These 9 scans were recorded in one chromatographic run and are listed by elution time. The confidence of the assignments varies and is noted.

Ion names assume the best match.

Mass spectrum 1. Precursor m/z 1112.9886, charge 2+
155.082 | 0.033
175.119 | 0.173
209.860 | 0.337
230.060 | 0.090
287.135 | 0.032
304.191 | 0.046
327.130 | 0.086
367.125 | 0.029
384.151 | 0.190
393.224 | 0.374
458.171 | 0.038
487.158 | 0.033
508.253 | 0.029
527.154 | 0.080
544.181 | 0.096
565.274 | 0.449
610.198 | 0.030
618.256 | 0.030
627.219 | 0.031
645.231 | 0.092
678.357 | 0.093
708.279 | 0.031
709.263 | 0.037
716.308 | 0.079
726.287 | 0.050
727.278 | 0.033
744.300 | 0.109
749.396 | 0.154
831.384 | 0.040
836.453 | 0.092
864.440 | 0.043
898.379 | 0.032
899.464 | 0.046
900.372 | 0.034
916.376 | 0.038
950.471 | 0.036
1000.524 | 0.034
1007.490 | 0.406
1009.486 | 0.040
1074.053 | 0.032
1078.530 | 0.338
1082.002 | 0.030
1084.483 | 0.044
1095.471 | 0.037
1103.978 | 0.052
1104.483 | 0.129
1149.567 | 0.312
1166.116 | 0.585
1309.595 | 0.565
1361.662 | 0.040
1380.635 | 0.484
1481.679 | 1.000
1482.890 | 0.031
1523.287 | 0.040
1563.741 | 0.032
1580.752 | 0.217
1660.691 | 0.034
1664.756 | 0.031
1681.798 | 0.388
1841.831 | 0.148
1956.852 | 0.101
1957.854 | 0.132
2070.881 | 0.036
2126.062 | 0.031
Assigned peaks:
m/z 155.08: b2
m/z 175.12: y1
m/z 287.14: int(AAGS)
m/z 327.13: int(PNN[+0.9840])
m/z 367.13: b4-NH3
m/z 384.15: b4
m/z 393.22: y3
m/z 487.16: int(PNN[+0.9840]C[+57.0215])
m/z 508.25: y4
m/z 527.15: b5-NH3
m/z 544.18: b5
m/z 565.27: y5
m/z 627.22: b6-H2O
m/z 645.23: b6
m/z 678.36: y6
m/z 716.31: a7
m/z 726.29: b7-H2O
m/z 727.28: b7-NH3
m/z 744.30: b7
m/z 749.40: y7
m/z 898.38: b9-H2O
m/z 916.38: b9
m/z 950.47: y9
m/z 1007.49: y10
m/z 1078.53: y11
m/z 1084.48: y21^2
m/z 1103.98: precursor-H2O^2
m/z 1104.48: precursor-NH3^2
m/z 1149.57: y12
m/z 1309.60: y13
m/z 1380.64: y14
m/z 1481.68: y15
m/z 1580.75: y16
m/z 1681.80: y17
m/z 1841.83: y18
m/z 1956.85: y19
m/z 1957.85: y19 13C
m/z 2070.88: y20
Peptide: GPNN[+0.9840]C[+57.0215]TVTAC[+57.0215]AAGSNAIGDAFR
Posterior probability: 75%
Alternatives: GPN[+0.9840]NC[+57.0215]TVTAC[+57.0215]AAGSNAIGDAFR (confidence 25%)
The peaks do not settle the modification site.
Protein match: 3-oxoacyl-[acyl-carrier-protein] synthase 2 (fabF, P73283); Protein positions: 158-179; Organism: Synechocystis sp.

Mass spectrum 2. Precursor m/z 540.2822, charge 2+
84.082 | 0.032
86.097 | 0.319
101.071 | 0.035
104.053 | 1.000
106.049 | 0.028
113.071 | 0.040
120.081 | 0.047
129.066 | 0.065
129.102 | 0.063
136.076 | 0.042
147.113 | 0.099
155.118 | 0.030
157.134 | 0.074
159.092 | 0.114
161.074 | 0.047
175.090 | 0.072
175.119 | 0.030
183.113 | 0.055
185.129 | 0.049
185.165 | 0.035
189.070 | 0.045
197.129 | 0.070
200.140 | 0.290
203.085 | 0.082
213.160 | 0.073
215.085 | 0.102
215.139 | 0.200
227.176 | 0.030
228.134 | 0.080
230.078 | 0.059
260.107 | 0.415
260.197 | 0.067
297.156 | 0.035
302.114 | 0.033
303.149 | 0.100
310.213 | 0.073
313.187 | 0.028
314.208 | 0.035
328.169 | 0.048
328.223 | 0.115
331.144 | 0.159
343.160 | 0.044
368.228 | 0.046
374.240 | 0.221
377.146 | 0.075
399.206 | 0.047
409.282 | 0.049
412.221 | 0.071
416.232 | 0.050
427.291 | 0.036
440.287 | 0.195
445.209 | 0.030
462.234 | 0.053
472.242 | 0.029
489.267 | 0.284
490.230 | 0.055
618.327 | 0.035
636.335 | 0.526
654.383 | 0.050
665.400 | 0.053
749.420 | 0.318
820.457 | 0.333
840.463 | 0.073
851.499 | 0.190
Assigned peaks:
m/z 84.08: imm(K-NH3)
m/z 86.10: imm(L/I)
m/z 101.07: a2
m/z 104.05: imm(M)
m/z 120.08: imm(F)
m/z 129.07: b2
m/z 129.10: y1-H2O
m/z 147.11: y1
m/z 157.13: int(AL-CO)
m/z 161.07: int(GM-CO)
m/z 175.09: int(MA-CO)
m/z 185.13: int(AL)
m/z 189.07: int(GM)
m/z 200.14: int(NL-CO)
m/z 203.09: int(MA)
m/z 228.13: int(NL)
m/z 230.08: int(N[+0.9840]N)
m/z 260.11: b3
m/z 260.20: y2
m/z 303.15: a4
m/z 331.14: b4
m/z 343.16: int(N[+0.9840]NL)
m/z 374.24: y3
m/z 377.15: int(FN[+0.9840]N)
m/z 472.24: y4-NH3
m/z 489.27: y4
m/z 490.23: int(LFN[+0.9840]N)
m/z 636.34: y5
m/z 749.42: y6
m/z 820.46: y7
Peptide: AGMALFN[+0.9840]NLK
Posterior probability: 95%
Alternatives: none found
Mods: deamidation on N7; Elemental formula: C48H78N12O14S; Calculated monoisotopic mass: 1078.5481 Da; Bonds covered: 8 of 9; Protein match: Cation or drug efflux system protein (slr0794, Q55935); Protein positions: 587-596; Organism: Synechocystis sp.

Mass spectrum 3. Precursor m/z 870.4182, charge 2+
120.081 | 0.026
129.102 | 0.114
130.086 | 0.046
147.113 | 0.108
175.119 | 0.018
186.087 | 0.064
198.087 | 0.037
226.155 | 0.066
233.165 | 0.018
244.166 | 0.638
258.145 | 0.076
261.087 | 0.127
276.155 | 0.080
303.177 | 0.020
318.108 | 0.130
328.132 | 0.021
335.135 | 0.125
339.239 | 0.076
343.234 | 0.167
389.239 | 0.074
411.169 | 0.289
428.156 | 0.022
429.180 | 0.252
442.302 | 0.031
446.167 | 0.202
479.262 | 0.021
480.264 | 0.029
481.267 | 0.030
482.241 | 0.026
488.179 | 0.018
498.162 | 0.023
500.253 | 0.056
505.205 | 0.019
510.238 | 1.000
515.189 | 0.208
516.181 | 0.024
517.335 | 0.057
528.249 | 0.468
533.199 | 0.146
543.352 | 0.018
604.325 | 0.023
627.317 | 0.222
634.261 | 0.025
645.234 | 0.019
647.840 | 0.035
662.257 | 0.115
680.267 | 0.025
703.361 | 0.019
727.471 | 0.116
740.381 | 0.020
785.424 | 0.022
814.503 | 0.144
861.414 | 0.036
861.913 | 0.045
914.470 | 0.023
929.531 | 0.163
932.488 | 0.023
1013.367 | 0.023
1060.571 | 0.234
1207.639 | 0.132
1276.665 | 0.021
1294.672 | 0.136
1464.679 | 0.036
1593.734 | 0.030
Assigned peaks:
m/z 120.08: imm(F)
m/z 129.10: y1-H2O
m/z 130.09: y1-NH3
m/z 147.11: y1
m/z 186.09: int(GQ)
m/z 258.15: y2-H2O
m/z 261.09: b2
m/z 276.16: y2
m/z 318.11: b3
m/z 339.24: int(PLK)
m/z 389.24: y3
m/z 428.16: b4-H2O
m/z 446.17: b4
m/z 505.21: a5
m/z 515.19: b5-H2O
m/z 517.34: y4
m/z 533.20: b5
m/z 604.33: y10^2
m/z 647.84: y11^2
m/z 662.26: b6-H2O
m/z 680.27: b6
m/z 703.36: y12-NH3^2
m/z 727.47: y6
m/z 740.38: y13^2
m/z 814.50: y7
m/z 861.41: precursor-H2O^2
m/z 861.91: precursor-NH3^2
m/z 929.53: y8
m/z 1013.37: b9
m/z 1060.57: y9
m/z 1207.64: y10
m/z 1276.67: y11-H2O
m/z 1294.67: y11
m/z 1464.68: b13
m/z 1593.73: b14
Peptide: YN[-17.0265]GQSFMDSPLKIEK
Posterior probability: 75%
Alternatives: none found

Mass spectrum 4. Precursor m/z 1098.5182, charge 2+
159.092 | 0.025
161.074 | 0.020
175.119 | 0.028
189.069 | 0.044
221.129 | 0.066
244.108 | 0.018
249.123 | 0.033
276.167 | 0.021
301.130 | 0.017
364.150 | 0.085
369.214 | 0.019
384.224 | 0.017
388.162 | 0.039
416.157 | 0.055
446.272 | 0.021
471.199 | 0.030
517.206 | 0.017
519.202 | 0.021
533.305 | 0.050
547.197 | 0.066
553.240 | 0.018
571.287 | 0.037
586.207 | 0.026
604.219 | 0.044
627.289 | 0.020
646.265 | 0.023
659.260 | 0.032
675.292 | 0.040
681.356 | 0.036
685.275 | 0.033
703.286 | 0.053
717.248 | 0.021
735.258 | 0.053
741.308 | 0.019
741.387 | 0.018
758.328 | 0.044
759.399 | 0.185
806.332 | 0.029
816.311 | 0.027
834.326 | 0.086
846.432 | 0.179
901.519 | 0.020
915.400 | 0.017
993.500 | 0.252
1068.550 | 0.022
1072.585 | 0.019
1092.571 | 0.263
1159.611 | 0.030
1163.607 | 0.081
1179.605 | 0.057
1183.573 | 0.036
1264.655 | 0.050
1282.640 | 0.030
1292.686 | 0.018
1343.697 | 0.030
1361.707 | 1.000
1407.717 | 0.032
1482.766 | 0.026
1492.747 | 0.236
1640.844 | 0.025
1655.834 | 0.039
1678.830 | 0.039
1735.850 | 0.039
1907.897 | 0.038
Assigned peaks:
m/z 159.09: imm(W)
m/z 161.07: a2
m/z 175.12: y1
m/z 189.07: b2
m/z 244.11: int(GW)
m/z 276.17: y2
m/z 301.13: int(GGW)
m/z 369.21: int(PTAV)
m/z 416.16: int(N[+0.9840]GGW)
m/z 446.27: y4
m/z 517.21: b6
m/z 533.31: y5
m/z 675.29: a7
m/z 681.36: y13^2
m/z 685.28: b7-H2O
m/z 703.29: b7
m/z 741.39: y7-H2O
m/z 759.40: y7
m/z 806.33: a8
m/z 816.31: b8-H2O
m/z 834.33: b8
m/z 846.43: y8
m/z 993.50: y9
m/z 1092.57: y10
m/z 1163.61: y11
m/z 1264.66: y12
m/z 1343.70: y13-H2O
m/z 1361.71: y13
m/z 1492.75: y14
m/z 1678.83: y15
m/z 1735.85: y16
m/z 1907.90: y18
Peptide: GMVN[+0.9840]GGWMPTAVFSPESGITR via the M+1 peak
Posterior probability: 90%
Alternatives: none found
Mods: deamidation on N4; Elemental formula: C96H147N25O30S2; Calculated monoisotopic mass: 2194.0187 Da; Bonds covered: 16 of 20; Protein match: Perosamine synthetase (rfbE, P72893); Protein positions: 280-300; Organism: Synechocystis sp.

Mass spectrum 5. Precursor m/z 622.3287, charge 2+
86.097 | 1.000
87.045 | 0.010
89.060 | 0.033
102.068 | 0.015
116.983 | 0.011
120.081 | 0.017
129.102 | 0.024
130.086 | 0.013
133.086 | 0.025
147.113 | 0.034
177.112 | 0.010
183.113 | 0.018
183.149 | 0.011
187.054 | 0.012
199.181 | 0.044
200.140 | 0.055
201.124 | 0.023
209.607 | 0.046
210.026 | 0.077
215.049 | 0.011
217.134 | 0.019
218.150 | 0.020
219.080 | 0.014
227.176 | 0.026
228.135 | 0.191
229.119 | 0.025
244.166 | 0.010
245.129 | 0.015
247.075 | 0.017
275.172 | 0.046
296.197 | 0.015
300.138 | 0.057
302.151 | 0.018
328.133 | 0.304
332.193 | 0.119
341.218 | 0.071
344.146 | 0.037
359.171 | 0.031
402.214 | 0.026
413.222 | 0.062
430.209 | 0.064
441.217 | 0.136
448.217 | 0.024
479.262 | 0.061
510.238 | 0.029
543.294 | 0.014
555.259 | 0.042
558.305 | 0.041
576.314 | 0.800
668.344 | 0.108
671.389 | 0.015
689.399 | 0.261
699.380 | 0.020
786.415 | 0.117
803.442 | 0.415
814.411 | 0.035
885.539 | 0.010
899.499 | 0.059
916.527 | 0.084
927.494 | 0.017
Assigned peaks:
m/z 86.10: imm(L/I)
m/z 120.08: imm(F)
m/z 129.10: y1-H2O
m/z 130.09: y1-NH3
m/z 147.11: y1
m/z 187.05: a2
m/z 199.18: int(LL-CO)
m/z 200.14: y2-H2O
m/z 201.12: y2-NH3
m/z 215.05: b2
m/z 217.13: int(PF-CO)
m/z 218.15: y2
m/z 227.18: int(LL)
m/z 228.14: int(LN)
m/z 245.13: int(PF)
m/z 275.17: y3
m/z 300.14: a3
m/z 302.15: int(PFG)
m/z 328.13: b3
m/z 332.19: y4
m/z 341.22: int(LLN)
m/z 359.17: int(PFGG)
m/z 413.22: a4
m/z 430.21: int(PFGGA)
m/z 441.22: b4
m/z 479.26: y5
m/z 555.26: b5
m/z 576.31: y6
m/z 668.34: b6
m/z 689.40: y7
m/z 786.42: y8-NH3
m/z 803.44: y8
m/z 899.50: y9-NH3
m/z 916.53: y9
Peptide: C[+39.9949]ALLNLPFGGAK
Posterior probability: 75%
Alternatives: none found

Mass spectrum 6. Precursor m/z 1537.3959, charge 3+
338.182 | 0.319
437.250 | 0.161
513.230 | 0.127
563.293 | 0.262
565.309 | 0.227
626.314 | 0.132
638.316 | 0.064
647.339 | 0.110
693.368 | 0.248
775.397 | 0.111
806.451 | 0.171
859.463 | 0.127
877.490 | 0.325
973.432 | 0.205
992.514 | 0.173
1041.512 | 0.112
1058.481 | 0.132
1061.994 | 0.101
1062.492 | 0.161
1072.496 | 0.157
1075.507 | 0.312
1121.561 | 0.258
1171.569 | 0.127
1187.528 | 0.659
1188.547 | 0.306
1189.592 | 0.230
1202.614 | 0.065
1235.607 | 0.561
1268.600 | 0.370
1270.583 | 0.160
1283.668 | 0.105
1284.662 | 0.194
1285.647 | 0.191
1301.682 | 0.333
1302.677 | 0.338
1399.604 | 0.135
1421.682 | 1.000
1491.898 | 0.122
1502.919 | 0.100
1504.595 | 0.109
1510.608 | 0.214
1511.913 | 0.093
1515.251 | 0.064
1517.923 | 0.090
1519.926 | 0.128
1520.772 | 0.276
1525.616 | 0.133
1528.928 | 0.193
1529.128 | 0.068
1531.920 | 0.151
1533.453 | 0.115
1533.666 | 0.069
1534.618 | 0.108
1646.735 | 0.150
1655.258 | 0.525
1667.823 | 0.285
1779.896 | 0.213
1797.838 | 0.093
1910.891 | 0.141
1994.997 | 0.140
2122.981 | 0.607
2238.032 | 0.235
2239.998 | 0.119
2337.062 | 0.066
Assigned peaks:
m/z 338.18: y2
m/z 437.25: y3
m/z 513.23: int(PSNN[+0.9840]V)
m/z 565.31: y4
m/z 626.31: int(PSNN[+0.9840]VL)
m/z 647.34: b6
m/z 693.37: y5
m/z 775.40: b7
m/z 806.45: y6
m/z 877.49: y7
m/z 992.51: y8
m/z 1058.48: b10-NH3
m/z 1061.99: y17^2
m/z 1062.49: y17^2 13C
m/z 1075.51: b10
m/z 1121.56: y9
m/z 1171.57: b11-NH3
m/z 1235.61: y10
m/z 1283.67: b12-H2O
m/z 1301.68: b12
m/z 1302.68: b12 13C
m/z 1421.68: y11
m/z 1646.74: y28-NH3^2
m/z 1655.26: y28^2
m/z 1667.82: y13
m/z 1910.89: y15
m/z 2122.98: y17
m/z 2337.06: y19
Peptide: IFSAEVQGNELIPSNN[+0.9840]VLTMDVDPDNEFVWNEDALQQVYR
Posterior probability: 50%
Alternatives: IFSAEVQGNELIPSN[+0.9840]NVLTMDVDPDNEFVWNEDALQQVYR (confidence 40%)
Protein match: NAD(P)H-quinone oxidoreductase subunit M (ndhM, P74338); Protein positions: 12-51; Organism: Synechocystis sp.

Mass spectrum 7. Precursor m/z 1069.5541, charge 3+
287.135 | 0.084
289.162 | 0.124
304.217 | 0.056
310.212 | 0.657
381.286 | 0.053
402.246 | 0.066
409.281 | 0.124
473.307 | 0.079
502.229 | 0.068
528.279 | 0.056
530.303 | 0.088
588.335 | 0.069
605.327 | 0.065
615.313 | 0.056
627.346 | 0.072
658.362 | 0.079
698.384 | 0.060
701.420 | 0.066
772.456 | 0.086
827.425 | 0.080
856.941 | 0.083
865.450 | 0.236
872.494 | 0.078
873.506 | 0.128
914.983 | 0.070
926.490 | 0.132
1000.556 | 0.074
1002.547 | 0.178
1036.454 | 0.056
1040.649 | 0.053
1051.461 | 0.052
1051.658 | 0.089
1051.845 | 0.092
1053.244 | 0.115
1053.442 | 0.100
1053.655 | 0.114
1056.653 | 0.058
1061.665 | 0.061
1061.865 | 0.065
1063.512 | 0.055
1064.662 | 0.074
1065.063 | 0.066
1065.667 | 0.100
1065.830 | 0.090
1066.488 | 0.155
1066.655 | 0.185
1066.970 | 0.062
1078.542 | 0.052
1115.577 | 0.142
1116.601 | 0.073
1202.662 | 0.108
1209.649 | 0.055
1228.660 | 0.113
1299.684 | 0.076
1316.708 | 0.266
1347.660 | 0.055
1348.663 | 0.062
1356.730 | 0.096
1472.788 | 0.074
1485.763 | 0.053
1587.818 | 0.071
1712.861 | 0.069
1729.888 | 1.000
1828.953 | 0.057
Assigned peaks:
m/z 287.14: b3
m/z 473.31: y4
m/z 528.28: b5
m/z 588.34: y5
m/z 627.35: b6
m/z 698.38: b7
m/z 701.42: y6
m/z 772.46: y7
m/z 827.43: b8
m/z 873.51: y8
m/z 926.49: b9
m/z 1002.55: y9
m/z 1202.66: y11
m/z 1209.65: b12-H2O
m/z 1299.68: y12-NH3
m/z 1316.71: y12
m/z 1472.79: y14
m/z 1587.82: y15
Peptide: TGQLQVAEVSTLYDLDGVNSLETALDNLVK via the M+1 peak
Posterior probability: 99%
Alternatives: none found
Mods: none; Elemental formula: C139H229N35O51; Calculated monoisotopic mass: 3204.6402 Da; Bonds covered: 16 of 29; Protein match: Ferredoxin-dependent glutamate synthase 2 (gltS, P55038); Protein positions: 592-621; Organism: Synechocystis sp.

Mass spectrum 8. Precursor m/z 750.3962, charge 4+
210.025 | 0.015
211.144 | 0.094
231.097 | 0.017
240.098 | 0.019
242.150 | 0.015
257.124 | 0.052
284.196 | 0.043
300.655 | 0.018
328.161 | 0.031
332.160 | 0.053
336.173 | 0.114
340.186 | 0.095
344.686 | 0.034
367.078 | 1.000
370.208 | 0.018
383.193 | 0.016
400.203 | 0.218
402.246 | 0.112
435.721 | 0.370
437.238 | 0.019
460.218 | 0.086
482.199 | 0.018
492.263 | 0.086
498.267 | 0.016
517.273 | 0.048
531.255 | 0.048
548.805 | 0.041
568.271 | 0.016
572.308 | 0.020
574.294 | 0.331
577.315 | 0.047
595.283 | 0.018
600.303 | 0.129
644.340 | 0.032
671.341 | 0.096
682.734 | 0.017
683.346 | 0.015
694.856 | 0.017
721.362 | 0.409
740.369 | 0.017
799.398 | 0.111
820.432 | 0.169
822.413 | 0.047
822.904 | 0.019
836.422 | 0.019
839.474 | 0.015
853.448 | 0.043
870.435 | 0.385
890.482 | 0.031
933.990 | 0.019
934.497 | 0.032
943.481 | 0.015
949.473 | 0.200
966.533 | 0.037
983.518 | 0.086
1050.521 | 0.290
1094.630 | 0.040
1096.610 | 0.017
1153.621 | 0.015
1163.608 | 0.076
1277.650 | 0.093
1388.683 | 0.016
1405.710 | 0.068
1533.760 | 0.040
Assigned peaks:
m/z 211.14: b2
m/z 231.10: int(TE)
m/z 242.15: int(GLA)
m/z 257.12: int(QQ)
m/z 284.20: int(LIG)
m/z 328.16: int(AQQ)
m/z 332.16: int(PYA)
m/z 340.19: b3
m/z 370.21: int(GLAQ)
m/z 402.25: y3
m/z 437.24: b4
m/z 460.22: int(PYAQ)
m/z 517.27: y4
m/z 531.26: int(PYAQA)
m/z 572.31: a5
m/z 574.29: y5
m/z 600.30: b5
m/z 644.34: int(PYAQAL)
m/z 671.34: b6
m/z 721.36: y6
m/z 799.40: b7
m/z 820.43: y7
m/z 822.41: y14-H2O^2
m/z 822.90: y14-NH3^2
m/z 870.44: b8
m/z 943.48: y17-NH3^2
m/z 949.47: y8
m/z 983.52: b9
m/z 1050.52: y9
m/z 1096.61: b10
m/z 1153.62: b11
m/z 1163.61: y10
m/z 1277.65: y11
m/z 1388.68: y12-NH3
m/z 1405.71: y12
m/z 1533.76: y13
Peptide: [+26.0157]-IAEPYAQALIGLAQQQNLTEVFGDNLR
Posterior probability: 85%
Alternatives: none found
Mods: an acetaldehyde adduct on the N-terminus; Calculated monoisotopic mass: 2997.5560 Da; Bonds covered: 21 of 26; Protein match: ATP synthase subunit delta (atpH, P27180); Protein positions: 10-36; Organism: Synechocystis sp.

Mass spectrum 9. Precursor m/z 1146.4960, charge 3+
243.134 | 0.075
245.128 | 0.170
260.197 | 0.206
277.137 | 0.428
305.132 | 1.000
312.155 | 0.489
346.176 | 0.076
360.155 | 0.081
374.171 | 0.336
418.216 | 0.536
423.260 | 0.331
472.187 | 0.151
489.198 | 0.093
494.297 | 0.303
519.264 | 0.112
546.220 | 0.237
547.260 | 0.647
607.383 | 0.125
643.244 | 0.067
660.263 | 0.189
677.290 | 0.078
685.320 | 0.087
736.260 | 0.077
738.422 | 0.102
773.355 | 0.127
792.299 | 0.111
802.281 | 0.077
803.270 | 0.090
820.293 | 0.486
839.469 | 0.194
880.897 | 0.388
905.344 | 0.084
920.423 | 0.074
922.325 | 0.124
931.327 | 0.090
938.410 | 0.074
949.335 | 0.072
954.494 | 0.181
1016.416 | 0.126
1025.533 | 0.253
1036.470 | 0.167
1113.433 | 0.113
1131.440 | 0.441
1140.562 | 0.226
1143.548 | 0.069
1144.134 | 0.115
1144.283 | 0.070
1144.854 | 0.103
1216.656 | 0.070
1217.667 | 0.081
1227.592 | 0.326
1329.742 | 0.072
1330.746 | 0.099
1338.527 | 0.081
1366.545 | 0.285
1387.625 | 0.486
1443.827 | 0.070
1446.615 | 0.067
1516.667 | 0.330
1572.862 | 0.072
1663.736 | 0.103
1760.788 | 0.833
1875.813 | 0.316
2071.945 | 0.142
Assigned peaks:
m/z 243.13: int(IE)
m/z 245.13: int(PF)
m/z 260.20: y2
m/z 277.14: a2
m/z 305.13: b2
m/z 312.16: int(PVD)
m/z 360.16: int(DPF)
m/z 374.17: int(PEF)
m/z 418.22: b3
m/z 423.26: y3
m/z 472.19: int(C[+57.0215]PVD)
m/z 489.20: int(DPFE)
m/z 494.30: y4
m/z 519.26: a4
m/z 546.22: int(PEFGD)
m/z 547.26: b4
m/z 607.38: y5
m/z 660.26: int(PEFGDN)
m/z 685.32: int(PVDPFE)
m/z 736.26: int(PFEC[+57.0215]SD)
m/z 738.42: y6
m/z 773.36: b6
m/z 839.47: y7
m/z 880.90: y15^2
m/z 920.42: b7
m/z 938.41: y16^2
m/z 954.49: y8
m/z 1025.53: y9
m/z 1036.47: y18^2
m/z 1140.56: y10
m/z 1227.59: y11
m/z 1366.55: b11
m/z 1387.63: y12
m/z 1516.67: y13
m/z 1663.74: y14
m/z 1760.79: y15
m/z 1875.81: y16
m/z 2071.95: y18
Peptide: [+26.0157]-MFIEPEFGDNC[+57.0215]PVDPFEC[+57.0215]SDADTMLAYLK
Posterior probability: 90%
Alternatives: none found
Mods: an acetaldehyde adduct on the N-terminus, carbamidomethylation on C11 and carbamidomethylation on C18; Calculated monoisotopic mass: 3436.4648 Da; Bonds covered: 21 of 28; Protein match: Peroxiredoxin sll1621 (sll1621, P73728); Protein positions: 145-173; Organism: Synechocystis sp.

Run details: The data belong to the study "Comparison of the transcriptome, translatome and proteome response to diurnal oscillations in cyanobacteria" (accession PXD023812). The sample is from Synechocystis sp. PCC 6803 substr. GT-I. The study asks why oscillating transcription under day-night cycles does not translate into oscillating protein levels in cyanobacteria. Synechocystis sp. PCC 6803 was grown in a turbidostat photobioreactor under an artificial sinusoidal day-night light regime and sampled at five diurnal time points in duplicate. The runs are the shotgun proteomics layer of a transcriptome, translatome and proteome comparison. Experimental condition: strain: PCC 6803 substrain GT-I; material: cells; medium: BG-11; setting: turbidostat photobioreactor, artificial day-night light regime, 7% CO2. Digestion protease: trypsin. Tandem mass spectra were obtained on Q Exactive HF by means of HCD fragmentation.